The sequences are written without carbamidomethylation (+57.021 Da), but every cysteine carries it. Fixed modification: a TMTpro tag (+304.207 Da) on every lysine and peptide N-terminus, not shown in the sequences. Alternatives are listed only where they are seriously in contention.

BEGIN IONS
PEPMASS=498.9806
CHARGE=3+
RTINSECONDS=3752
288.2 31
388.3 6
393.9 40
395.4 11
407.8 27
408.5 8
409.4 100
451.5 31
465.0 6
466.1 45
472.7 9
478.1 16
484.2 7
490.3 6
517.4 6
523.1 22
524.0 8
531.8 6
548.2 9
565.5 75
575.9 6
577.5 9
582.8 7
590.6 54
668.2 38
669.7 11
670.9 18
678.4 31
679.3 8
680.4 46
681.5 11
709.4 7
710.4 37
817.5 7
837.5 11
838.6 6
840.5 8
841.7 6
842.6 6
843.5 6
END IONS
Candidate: LVYHLNK
Match probability: 98%
Modified residues: only the fixed ones; Monoisotopic mass: 1493.9215 Da; Error: -1.0 ppm; Intensity explained: 49%; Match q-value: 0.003; Source protein: Putative nucleotidyltransferase MAB21L1 (Mab21l1, O70299); Location: 8-14; Species: Mus musculus
Ions assigned:
ion	m/z
y4^2	408.5
b4^2	409.4
y1	451.5
b5^2	466.1
b2	517.4
b6^2	523.1
y2	565.5
y3	678.4
y3+i	679.3
b3	680.4
b3+i	681.5
b4	817.5

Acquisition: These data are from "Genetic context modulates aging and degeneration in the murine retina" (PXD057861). The origin of the sample is Mus musculus. Proteomics part of a multi-omics study of retinal aging across nine genetically diverse mouse strains (C57BL/6J, 129S1/SvImJ, NZO/HlLtJ, WSB/EiJ, CAST/EiJ, PWK/PhJ, NOD/ShiLtJ, A/J, BALB/cJ) at 4, 12 and 18+ months in both sexes. Retinal samples were randomized into TMTpro 16-plex multiplexes with a pooled carrier channel, so each run mixes strains and ages. Conditions of this sample: material: retina; mixed conditions: nine mouse strains at 4, 12 and 18 months, both sexes, plus pooled carrier channel. Protease: trypsin. How were the spectra acquired? On Orbitrap Eclipse, using CID. The fragment scans are low resolution (about ±0.5 m/z).